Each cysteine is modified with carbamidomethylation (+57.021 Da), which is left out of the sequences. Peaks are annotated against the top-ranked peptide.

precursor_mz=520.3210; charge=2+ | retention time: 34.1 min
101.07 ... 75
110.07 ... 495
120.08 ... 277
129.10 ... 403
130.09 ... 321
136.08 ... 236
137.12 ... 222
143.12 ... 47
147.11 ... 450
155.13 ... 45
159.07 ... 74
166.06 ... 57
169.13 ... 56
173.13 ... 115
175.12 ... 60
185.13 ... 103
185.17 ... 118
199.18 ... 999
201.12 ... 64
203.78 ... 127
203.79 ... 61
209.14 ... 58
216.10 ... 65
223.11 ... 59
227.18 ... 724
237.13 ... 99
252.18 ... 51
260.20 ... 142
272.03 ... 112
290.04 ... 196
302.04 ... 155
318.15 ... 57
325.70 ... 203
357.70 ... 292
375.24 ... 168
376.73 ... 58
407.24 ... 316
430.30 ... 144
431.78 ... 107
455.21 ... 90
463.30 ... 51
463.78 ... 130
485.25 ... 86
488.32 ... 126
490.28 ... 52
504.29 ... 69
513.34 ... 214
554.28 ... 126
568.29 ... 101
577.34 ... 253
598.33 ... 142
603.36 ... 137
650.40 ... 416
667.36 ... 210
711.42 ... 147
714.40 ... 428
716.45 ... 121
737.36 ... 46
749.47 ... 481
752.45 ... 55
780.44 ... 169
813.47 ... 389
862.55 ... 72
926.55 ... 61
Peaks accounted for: [(147.11, "y1+ +K"), (260.20, "y2+ +L"), (430.30, "y4+ +GL"), (577.34, "y5+ +M[Oxidation]"), (714.40, "y6+ +H"), (357.70, "y6++"), (813.47, "y7+ +V"), (407.24, "y7++"), (926.55, "y8+ +L"), (463.78, "y8++"), (227.18, "b2+ +LL"), (463.30, "b4+ +VH"), (667.36, "b6+ +M[Oxidation]G"), (780.44, "b7+ +L"), (129.10, "y1-H2O+"), (130.09, "y1-NH3+"), (513.34, "y5-CH4SO+"), (650.40, "y6-CH4SO+"), (325.70, "y6-CH4SO++"), (749.47, "y7-CH4SO+"), (375.24, "y7-CH4SO++"), (862.55, "y8-CH4SO+"), (431.78, "y8-CH4SO++"), (603.36, "b6-CH4SO+"), (716.45, "b7-CH4SO+"), (199.18, "a2+"), (752.45, "a7+"), (488.32, "prec-CH4SO++"), (209.14, "VH-CO internal"), (237.13, "VH internal"), (318.15, "M[Oxidation]GL internal"), (455.21, "HM[Oxidation]GL internal"), (110.07, "Imm-H")]
Likeliest peptide: LLVHM[Oxidation]GLLK, firm
PTMs: oxidation on M5; Molecular formula: C48H86N12O11S; Source protein: Ran GTPase-activating protein 1 (RANGAP1, P46060); Position in protein: 516-524; Species: Homo sapiens; Observed mass: 1038.627 Da; Order taken from the database: none

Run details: Sample: Homo sapiens. Sample conditions: strain: HEK293; material: cells; method: SILAC labelling; fraction: 13. Protease for the digest: trypsin. For these spectra the fragmentation method was HCD.